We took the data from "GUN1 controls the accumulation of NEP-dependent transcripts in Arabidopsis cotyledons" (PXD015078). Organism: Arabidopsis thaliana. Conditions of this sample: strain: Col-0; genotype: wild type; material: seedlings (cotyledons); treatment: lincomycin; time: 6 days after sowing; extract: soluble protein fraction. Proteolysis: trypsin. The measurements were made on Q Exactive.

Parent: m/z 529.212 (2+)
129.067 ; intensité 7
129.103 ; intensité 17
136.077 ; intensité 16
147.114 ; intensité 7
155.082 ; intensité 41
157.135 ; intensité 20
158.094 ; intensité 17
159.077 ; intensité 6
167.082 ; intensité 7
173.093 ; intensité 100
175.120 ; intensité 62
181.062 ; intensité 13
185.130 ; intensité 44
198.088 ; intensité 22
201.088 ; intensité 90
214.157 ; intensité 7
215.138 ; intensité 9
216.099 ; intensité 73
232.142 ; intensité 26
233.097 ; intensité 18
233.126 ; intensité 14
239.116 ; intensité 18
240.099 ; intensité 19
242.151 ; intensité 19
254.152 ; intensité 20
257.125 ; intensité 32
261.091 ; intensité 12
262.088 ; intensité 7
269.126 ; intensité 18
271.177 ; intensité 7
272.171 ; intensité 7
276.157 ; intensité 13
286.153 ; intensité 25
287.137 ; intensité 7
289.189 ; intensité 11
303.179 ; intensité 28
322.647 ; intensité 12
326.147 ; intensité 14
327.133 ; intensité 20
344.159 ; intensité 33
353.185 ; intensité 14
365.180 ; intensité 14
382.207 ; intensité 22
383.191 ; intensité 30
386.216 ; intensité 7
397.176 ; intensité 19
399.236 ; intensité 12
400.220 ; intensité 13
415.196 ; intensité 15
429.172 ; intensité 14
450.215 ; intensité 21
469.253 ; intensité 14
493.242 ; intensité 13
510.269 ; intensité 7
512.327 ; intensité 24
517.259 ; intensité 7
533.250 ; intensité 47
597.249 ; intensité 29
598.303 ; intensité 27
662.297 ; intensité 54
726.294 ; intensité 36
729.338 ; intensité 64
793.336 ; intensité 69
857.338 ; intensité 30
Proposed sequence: AEMEM[Oxidation]M[Oxidation]AGR
Certainty: firm, 99%
Matched intensity: 42%
Backbone bonds with an ion: 7 of 8
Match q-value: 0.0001
Order taken from the database: A1-E2
Interpreted peaks:
| m/z | ion |
|---|---|
| 158.094 | y1-NH3 |
| 173.093 | a2 |
| 175.120 | y1 |
| 201.088 | b2 |
| 232.142 | y2 |
| 286.153 | y3-NH3 |
| 303.179 | y3 |
| 386.216 | y4-CH4SO |
| 429.172 | y7^2+ |
| 450.215 | y4 |
| 533.250 | y5-CH4SO |
| 597.249 | y5 |
| 662.297 | y6-CH4SO |
| 726.294 | y6 |
| 793.336 | y7-CH4SO |
| 857.338 | y7 |